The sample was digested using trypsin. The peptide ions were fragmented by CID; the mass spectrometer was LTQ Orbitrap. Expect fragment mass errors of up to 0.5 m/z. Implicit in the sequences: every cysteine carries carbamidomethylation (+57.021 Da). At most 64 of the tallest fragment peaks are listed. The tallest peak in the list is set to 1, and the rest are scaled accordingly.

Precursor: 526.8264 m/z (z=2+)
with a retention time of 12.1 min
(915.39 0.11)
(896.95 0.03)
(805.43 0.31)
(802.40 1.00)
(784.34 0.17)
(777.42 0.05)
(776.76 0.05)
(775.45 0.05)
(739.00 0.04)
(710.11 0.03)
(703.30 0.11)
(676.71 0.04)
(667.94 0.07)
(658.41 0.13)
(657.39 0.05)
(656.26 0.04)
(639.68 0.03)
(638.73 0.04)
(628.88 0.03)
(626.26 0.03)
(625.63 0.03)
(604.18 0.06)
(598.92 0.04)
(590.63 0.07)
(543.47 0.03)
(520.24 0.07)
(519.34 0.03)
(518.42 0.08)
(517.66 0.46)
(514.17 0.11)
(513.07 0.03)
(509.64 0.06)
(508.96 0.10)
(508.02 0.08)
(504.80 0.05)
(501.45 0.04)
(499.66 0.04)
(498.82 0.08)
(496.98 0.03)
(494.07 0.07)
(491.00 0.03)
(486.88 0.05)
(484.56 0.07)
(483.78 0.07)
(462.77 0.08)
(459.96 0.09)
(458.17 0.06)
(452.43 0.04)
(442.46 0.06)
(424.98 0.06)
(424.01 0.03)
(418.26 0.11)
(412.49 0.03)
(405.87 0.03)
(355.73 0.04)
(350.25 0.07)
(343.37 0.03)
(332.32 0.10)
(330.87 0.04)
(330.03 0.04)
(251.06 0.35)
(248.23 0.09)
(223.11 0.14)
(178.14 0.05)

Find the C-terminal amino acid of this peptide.
Lysine, written K.

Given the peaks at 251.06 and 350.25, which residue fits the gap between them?
The peaks are 99.19 apart, matching valine (V) with residue mass 99.07.

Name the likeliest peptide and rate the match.
1. HIVVKVETK, 0.99

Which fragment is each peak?
- 223.11: a2
- 248.23: y2
- 251.06: b2
- 332.32: b3-H2O
- 350.25: b3
- 517.66: parent-H2O²⁺
- 604.18: y5
- 658.41: b6-H2O
- 703.30: y6
- 784.34: y7-H2O
- 802.40: y7
- 805.43: b7
- 915.39: y8